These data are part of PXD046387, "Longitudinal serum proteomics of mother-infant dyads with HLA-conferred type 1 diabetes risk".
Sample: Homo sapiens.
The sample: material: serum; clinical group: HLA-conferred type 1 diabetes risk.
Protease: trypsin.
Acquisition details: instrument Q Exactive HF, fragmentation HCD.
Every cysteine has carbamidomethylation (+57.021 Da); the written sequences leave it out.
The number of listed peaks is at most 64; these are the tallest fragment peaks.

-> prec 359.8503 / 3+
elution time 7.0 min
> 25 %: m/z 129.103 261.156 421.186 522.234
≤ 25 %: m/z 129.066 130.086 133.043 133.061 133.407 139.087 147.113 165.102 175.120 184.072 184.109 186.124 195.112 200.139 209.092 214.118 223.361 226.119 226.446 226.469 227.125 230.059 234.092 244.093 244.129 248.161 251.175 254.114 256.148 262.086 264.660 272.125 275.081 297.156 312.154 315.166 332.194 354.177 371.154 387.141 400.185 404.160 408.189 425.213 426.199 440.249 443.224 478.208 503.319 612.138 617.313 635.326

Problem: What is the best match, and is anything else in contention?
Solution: AKDQLTCNK
Confidence in the match: very strong, 99%

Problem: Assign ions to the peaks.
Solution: y1-H2O 129.103 | y1-NH3 130.086 | immonium C(cam) 133.043 | y1 147.113 | b2 200.139 | TC-CO internal 234.092 | DQ internal 244.093 | y2-NH3 244.129 | y2 261.156 | TC internal 262.086 | CN internal 275.081 | b3-H2O 297.156 | b3 315.166 | p-NH3^3 354.177 | y3-NH3 404.160 | y3 421.186 | b4-H2O 425.213 | b4-NH3 426.199 | b4 443.224 | y4 522.234 | y5-H2O 617.313

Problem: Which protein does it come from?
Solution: Complement C3 (C3, P01024), residues 1352 to 1360.

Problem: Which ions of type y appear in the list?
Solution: y1, y2, y3 and y4.

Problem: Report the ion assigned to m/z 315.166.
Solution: At m/z 315.166: b3, corresponding to the first 3 residues (AKD), charge 1+.